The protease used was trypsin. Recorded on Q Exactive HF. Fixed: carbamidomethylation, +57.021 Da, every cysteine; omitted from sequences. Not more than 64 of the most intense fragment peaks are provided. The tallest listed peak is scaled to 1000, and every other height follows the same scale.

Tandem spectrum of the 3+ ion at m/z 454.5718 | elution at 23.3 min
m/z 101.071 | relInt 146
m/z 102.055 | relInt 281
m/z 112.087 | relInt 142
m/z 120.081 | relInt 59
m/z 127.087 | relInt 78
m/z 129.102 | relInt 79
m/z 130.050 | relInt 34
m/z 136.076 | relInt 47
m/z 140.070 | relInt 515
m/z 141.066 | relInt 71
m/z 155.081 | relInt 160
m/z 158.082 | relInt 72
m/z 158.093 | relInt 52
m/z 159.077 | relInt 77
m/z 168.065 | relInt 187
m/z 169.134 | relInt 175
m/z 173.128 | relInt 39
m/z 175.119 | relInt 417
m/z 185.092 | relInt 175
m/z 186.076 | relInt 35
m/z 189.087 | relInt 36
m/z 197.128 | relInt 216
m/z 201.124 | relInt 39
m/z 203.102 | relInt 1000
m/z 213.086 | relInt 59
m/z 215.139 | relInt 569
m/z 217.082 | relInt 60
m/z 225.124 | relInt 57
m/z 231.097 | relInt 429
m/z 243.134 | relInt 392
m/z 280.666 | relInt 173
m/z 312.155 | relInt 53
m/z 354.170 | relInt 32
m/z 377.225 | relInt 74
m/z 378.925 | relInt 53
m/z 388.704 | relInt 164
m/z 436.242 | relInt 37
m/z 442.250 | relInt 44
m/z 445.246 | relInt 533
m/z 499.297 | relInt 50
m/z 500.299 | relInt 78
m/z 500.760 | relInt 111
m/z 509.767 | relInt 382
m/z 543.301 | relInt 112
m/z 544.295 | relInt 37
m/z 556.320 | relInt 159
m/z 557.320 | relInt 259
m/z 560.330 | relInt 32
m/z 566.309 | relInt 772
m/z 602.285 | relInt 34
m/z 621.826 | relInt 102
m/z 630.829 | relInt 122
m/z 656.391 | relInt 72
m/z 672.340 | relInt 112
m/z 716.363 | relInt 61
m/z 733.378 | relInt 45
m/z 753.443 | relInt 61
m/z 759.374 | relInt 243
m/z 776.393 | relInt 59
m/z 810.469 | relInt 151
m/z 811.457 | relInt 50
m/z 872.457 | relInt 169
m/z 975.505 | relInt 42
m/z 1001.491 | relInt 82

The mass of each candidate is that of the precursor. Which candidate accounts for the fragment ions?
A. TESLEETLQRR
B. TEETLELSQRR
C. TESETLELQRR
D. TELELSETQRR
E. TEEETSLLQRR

The answer is D, TELELSETQRR. b and y ion matches: 4 for A, 4 for B, 4 for C, 10 for D and 4 for E.

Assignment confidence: firm
Fragment matches: 203.10: a(2), 566.31: y(9)^2+, 215.14: internal EL-28, 445.25: y(7)^2+, 231.10: b(2), 175.12: y(1), 243.13: internal EL, 509.77: y(8)^2+, 102.06: immonium E, 759.37: y(6)-17, 280.67: y(4)^2+, 872.46: y(7)-17, 388.70: y(6)^2+, 101.07: immonium Q, 112.09: immonium R-17, 630.83: y(10)^2+, 543.30: y(4)-17, 672.34: y(5)-17, 500.76: y(8)-18^2+, 621.83: y(10)-18^2+, 1001.49: y(8)-17, 217.08: internal SE, 776.39: y(6), 213.09: b(2)-18, 225.12: internal EL-18, 158.09: y(1)-17, 442.25: y(3)-17, 173.13: internal LS-28, 201.12: internal LS, 436.24: y(7)-18^2+, 189.09: internal SE-28, 560.33: y(4)